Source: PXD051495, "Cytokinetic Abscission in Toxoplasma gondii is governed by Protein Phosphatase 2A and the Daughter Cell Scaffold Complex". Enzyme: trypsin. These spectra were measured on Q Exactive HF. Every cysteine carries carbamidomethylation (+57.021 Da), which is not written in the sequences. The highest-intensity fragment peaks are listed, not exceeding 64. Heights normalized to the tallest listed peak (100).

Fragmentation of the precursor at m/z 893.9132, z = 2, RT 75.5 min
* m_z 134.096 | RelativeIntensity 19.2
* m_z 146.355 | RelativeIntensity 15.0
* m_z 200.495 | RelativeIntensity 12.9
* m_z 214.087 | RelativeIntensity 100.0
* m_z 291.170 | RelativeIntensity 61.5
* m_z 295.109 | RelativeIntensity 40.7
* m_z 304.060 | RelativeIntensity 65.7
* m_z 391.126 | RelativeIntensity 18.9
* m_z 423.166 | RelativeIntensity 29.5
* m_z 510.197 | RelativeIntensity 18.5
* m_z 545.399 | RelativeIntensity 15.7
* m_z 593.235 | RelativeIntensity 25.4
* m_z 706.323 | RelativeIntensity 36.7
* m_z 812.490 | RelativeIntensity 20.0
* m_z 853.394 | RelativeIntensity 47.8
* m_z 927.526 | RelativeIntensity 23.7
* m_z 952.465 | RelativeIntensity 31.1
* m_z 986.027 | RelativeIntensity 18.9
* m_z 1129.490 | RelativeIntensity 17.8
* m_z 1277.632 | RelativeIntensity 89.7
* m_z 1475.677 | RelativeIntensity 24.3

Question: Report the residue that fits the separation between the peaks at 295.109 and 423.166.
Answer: The residue matching the gap of 128.057 is glutamine (Q), residue mass 128.059.

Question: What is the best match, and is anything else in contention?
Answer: FM(+15.99)QSPVEVFIDDESK
Posterior probability: 99%

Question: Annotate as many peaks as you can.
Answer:
593.235	y5
853.394	y7 +FI
952.465	y8 +V
1277.632	y11 +PVE
295.109	b2 +FM(+15.99)
423.166	b3 +Q
510.197	b4 +S
706.323	b6 +PV
1475.677	y13-NH3

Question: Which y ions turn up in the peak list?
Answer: y5, y7, y8 and y11.

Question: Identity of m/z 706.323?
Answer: The ion at m/z 706.323 is b6, corresponding to the first 6 residues (FMQSPV), charge 1+.